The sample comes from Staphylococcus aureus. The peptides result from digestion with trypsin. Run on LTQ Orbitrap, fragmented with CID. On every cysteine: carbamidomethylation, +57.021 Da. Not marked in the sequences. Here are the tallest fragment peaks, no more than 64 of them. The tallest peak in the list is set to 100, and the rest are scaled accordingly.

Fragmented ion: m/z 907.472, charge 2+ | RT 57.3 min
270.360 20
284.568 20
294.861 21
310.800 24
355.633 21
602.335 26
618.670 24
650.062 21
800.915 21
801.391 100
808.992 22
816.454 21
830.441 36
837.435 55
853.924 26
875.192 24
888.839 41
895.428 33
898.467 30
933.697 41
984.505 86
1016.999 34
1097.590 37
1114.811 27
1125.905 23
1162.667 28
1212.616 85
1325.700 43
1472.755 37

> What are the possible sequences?
VNQFLDLFDESLFVK (99%)

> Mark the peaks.
y7: 837.435
y8: 984.505
y9: 1097.590
y10: 1212.616
y11: 1325.700
y13²⁺: 800.915
b5: 602.335
b7: 830.441
prec-H2O²⁺: 898.467

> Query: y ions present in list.
y7, y8, y9, y10, y11 and y13.

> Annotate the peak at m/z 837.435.
For m/z 837.435, the assignment is y7: the last 7 residues (DESLFVK), charge 1+.